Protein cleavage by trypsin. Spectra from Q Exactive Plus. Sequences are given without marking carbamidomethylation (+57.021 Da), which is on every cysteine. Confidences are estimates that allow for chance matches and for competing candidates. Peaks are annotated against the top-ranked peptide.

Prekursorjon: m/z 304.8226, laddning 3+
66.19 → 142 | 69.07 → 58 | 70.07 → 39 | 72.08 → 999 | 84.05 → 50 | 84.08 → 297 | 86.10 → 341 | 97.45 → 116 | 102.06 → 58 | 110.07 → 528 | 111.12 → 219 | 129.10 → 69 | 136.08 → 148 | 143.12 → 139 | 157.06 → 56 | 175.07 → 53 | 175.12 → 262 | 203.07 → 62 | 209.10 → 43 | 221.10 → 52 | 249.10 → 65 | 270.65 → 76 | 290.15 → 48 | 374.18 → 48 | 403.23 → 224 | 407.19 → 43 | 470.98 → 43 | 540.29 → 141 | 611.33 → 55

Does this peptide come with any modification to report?
No, none to report.

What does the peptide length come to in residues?
Its length is 8 residues.

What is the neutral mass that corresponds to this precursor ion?
911.446 Da; that is (m/z − 1.00728) times 3.

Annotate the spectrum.
ion	m/z
y1 +R	175.12
y2 +D	290.15
y3 +L	403.23
y4 +H	540.29
y4^2+	270.65
y5 +A	611.33
y7^2+ +SD	407.19
internal-SD-28	175.07
internal-SD	203.07
internal-AH	209.10
immonium V	72.08
immonium L/I	86.10
immonium H	110.07

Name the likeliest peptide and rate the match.
VSDAHLDR
Reliability: 0.99